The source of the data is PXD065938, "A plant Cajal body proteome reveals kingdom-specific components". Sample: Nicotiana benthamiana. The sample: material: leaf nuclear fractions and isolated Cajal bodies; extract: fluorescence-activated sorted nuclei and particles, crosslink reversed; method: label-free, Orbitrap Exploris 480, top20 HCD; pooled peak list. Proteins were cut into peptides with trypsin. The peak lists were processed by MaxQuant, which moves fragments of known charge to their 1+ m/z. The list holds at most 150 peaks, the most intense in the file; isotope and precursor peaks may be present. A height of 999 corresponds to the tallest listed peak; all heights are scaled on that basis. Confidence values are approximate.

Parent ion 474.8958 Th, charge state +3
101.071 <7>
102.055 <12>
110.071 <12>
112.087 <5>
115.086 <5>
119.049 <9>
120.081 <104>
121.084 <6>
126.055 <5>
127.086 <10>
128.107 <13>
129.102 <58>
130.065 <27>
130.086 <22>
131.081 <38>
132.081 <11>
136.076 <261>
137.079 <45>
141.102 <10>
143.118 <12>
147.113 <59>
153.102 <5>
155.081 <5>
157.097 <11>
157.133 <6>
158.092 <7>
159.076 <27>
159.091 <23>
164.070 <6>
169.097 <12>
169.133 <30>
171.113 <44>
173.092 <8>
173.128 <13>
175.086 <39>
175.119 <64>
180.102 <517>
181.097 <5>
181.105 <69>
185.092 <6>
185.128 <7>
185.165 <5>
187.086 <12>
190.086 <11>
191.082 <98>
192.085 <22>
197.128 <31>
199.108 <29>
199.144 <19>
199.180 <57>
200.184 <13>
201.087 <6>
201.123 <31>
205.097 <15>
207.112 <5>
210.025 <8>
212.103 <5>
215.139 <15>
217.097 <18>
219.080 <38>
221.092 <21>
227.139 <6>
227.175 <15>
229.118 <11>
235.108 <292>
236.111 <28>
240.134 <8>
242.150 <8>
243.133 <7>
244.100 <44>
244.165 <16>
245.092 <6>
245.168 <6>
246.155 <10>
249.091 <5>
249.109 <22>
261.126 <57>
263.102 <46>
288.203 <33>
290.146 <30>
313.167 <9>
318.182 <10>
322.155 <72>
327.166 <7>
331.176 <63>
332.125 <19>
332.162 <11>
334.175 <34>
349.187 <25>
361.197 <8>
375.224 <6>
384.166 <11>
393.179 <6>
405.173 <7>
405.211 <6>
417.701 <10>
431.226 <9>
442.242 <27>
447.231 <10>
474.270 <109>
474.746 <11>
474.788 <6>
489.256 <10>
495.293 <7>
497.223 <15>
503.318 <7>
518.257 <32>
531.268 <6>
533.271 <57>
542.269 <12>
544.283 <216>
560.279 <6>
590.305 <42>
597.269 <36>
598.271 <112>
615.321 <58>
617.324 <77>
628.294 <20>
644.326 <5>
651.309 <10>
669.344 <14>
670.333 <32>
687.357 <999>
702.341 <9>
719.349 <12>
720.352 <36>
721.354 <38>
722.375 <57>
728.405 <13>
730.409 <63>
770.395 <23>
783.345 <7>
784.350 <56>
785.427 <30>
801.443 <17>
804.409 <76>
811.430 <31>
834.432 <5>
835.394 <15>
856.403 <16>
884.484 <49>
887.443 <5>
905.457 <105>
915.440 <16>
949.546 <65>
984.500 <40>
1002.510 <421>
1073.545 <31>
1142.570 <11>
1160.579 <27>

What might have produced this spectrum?
DFSAPTGEDKLDK - 99%

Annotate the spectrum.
{"147.113": "y1 +K", "375.224": "y3 +LD", "503.318": "y4 +K", "804.409": "y7 +GED", "905.457": "y8 +T", "1002.510": "y9 +P", "1073.545": "y10 +A", "1160.579": "y11 +S", "263.102": "b2 +DF", "129.102": "y1-H2O", "130.086": "y1-NH3", "887.443": "y8-H2O", "984.500": "y9-H2O", "1142.570": "y11-H2O", "245.092": "b2-H2O", "332.125": "b3-H2O", "235.108": "a2", "327.166": "int APTG", "628.294": "int PTGEDK", "102.055": "imm E", "120.081": "imm F", "121.084": "imm F iso1", "236.111": "a2 iso1"}